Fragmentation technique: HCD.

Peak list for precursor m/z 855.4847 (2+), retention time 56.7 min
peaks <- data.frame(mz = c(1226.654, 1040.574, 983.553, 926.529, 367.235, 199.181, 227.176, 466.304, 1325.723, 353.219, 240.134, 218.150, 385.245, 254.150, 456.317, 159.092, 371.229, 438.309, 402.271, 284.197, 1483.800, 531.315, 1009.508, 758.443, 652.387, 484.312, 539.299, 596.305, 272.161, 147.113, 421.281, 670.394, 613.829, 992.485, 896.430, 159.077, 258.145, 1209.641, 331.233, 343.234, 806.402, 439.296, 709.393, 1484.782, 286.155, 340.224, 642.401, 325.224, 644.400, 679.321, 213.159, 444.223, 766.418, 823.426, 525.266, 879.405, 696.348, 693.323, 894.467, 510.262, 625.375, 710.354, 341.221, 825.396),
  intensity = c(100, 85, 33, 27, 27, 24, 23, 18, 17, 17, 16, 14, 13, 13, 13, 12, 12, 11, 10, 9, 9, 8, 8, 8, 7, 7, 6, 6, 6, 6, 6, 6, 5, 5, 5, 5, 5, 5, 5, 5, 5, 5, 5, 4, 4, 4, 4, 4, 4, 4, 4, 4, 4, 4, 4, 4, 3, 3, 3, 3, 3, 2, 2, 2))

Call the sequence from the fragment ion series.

The precursor ion at m/z 855.4847 carries charge 2+, so its neutral mass is 1708.955 Da.

y ladder, read from the C-terminal end, beginning with water plus a proton (19.018):
y1 147.113: +128.095 = K
y2 218.150: +71.037 = A
y3 331.233: +113.083 = L/I
y4 402.271: +71.038 = A
y5 531.315: +129.044 = E
y6 644.400: +113.085 = L/I
y7 758.443: +114.043 = N
y9 926.529: +168.086 = a gap that may be A + P (this step gives no order)
y10 983.553: +57.024 = G
y11 1040.574: +57.021 = G
y12 1226.654: +186.080 = W
y13 1325.723: +99.069 = V
y15 1483.800: +158.077 = a gap that may be A + S, or G + T (this step gives no order)
The whole peptide (MH+) lies 226.16 above the last y ion, matching maybe L/I + L/I

b-ion ladder, read starting at the N-terminus, from a single proton (1.007):
b2 227.176: +226.169 = maybe L/I + L/I
b3 284.197: +57.021 = G
b4 385.245: +101.048 = T
b5 484.312: +99.067 = V
b6 670.394: +186.082 = W

Result: (226.169 Da)GTVWGG(168.086 Da)NLEALAK, incomplete where a mass is shown. Mass does not tell L from I, so L stands for either.

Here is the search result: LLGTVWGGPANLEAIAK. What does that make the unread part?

LL accounts for the 226.169 gap (calc. 226.168).
PA accounts for the 168.086 gap (calc. 168.090).
Peptide mass: 1708.951 Da (calculated).

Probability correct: 0.99
Peak assignments: y(1) 147.11 | GT internal 159.08 | imm(W) 159.09 | a(2) 199.18 | y(2) 218.15 | b(2) 227.18 | GTV-H2O internal 240.13 | LGT-H2O internal 254.15 | GTV internal 258.15 | LGT internal 272.16 | b(3) 284.20 | VW internal 286.16 | y(3) 331.23 | b(4)-H2O 367.24 | LGTV internal 371.23 | b(4) 385.25 | y(4) 402.27 | GTVW internal 444.22 | a(5) 456.32 | b(5)-H2O 466.30 | b(5) 484.31 | PANLE internal 525.27 | y(5) 531.32 | PANLEA internal 596.31 | y(12)++ 613.83 | a(6) 642.40 | y(6) 644.40 | b(6)-H2O 652.39 | b(6) 670.39 | y(7) 758.44 | b(8)-H2O 766.42 | y(9) 926.53 | y(10) 983.55 | y(11) 1040.57 | y(12) 1226.65 | y(13) 1325.72 | y(15) 1483.80